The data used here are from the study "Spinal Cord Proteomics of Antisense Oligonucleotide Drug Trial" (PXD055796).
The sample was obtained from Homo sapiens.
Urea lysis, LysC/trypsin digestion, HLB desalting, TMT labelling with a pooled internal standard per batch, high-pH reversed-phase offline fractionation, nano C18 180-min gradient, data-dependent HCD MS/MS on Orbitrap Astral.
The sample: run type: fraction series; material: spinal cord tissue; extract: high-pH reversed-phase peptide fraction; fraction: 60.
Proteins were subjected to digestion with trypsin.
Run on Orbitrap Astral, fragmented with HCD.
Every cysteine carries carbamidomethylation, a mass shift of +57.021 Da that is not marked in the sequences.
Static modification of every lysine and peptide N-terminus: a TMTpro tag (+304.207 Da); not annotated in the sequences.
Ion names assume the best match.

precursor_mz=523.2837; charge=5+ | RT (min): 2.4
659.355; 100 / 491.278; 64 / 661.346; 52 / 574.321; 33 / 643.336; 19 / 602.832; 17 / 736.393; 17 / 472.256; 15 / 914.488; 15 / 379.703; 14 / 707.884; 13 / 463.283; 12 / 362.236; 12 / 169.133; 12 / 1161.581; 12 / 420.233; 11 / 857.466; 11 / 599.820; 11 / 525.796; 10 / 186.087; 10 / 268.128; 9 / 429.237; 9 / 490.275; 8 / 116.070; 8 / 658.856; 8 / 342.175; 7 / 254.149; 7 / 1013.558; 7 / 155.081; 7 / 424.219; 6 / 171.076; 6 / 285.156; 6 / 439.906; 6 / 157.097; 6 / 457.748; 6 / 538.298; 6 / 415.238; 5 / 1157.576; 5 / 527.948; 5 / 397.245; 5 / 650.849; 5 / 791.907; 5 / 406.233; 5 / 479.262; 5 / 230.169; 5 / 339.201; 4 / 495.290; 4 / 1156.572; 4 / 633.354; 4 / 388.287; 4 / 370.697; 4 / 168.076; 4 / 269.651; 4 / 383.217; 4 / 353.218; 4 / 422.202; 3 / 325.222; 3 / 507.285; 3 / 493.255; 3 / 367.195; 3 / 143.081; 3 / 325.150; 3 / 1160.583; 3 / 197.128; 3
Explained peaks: {"internal P(ox)G-CO": 143.08, "internal GP": 155.08, "internal VG": 157.10, "internal PV-CO": 169.13, "internal P(ox)G": 171.08, "internal QG": 186.09, "internal PV": 197.13, "internal GPV": 254.15, "internal P(ox)GP": 268.13, "internal GVQ": 285.16, "internal GPP(ox)G": 325.15, "internal GVQG": 342.18, "internal PVGV": 353.22, "b1": 362.24, "internal P(ox)GPV": 367.20, "y8 3+": 383.22, "y4 2+": 397.25, "internal P(ox)GPVG": 424.22, "y10 3+": 439.91, "a2": 463.28, "y11 3+": 472.26, "y6 2+": 490.28, "b2": 491.28, "y7 2+": 525.80, "internal PVGVQG": 538.30, "y8 2+": 574.32, "y9 2+": 602.83, "a4": 633.35, "b4-H2O": 643.34, "y10-NH3 2+": 650.85, "y10 2+": 659.36, "b4": 661.35, "y11 2+": 707.88, "y12 2+": 736.39, "y13-NH3 2+": 791.91, "b6": 857.47, "b7": 914.49, "b8": 1013.56}
Assignment: GEP(ox)GPVGVQGPP(ox)GPAGEEGKR - likely